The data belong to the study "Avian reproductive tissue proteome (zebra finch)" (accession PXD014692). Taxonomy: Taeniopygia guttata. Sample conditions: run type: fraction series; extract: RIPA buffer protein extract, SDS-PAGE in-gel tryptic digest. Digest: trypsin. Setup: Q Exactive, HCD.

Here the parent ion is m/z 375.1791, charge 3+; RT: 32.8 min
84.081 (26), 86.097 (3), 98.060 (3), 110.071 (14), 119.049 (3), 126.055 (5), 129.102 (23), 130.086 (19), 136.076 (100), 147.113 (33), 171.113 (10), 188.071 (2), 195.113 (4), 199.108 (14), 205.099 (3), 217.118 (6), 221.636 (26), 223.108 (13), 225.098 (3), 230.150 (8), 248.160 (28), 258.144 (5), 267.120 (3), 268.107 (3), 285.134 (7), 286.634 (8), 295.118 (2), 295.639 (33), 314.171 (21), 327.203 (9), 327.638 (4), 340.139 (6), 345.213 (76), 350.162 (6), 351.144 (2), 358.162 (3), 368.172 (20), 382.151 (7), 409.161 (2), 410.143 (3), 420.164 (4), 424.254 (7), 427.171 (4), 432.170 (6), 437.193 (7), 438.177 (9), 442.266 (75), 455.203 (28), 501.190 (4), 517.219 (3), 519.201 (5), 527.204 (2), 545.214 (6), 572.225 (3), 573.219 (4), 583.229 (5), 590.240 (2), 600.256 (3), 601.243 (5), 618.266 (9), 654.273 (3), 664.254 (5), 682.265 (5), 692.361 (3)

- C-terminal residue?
  K (lysine).

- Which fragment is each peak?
  * 147.11 = y1 +K
* 248.16 = y2 +T
* 345.21 = y3 +P
* 442.27 = y4 +P
* 221.64 = y4(2+)
* 692.36 = y6 +SY
* 432.17 = b3 +M[+15.9949]FH
* 519.20 = b4 +S
* 682.27 = b5 +Y
* 129.10 = y1-H2O
* 130.09 = y1-NH3
* 230.15 = y2-H2O
* 327.20 = y3-H2O
* 424.25 = y4-H2O
* 368.17 = b3-CH4SO
* 455.20 = b4-CH4SO
* 501.19 = b4-H2O
* 618.27 = b5-CH4SO
* 664.25 = b5-H2O
* 654.27 = a5
* 171.11 = int PT-CO
* 195.11 = int PP
* 199.11 = int PT
* 225.10 = int HS
* 285.13 = int FH
* 84.08 = Imm-K-NH3
* 110.07 = Imm-H
* 136.08 = Imm-Y

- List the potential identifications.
  M[+15.9949]FHSYPPTK [99%]

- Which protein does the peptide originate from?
  Hemoglobin alpha, subunit D (HBAD, A0A674HCY7), residues 32 to 40.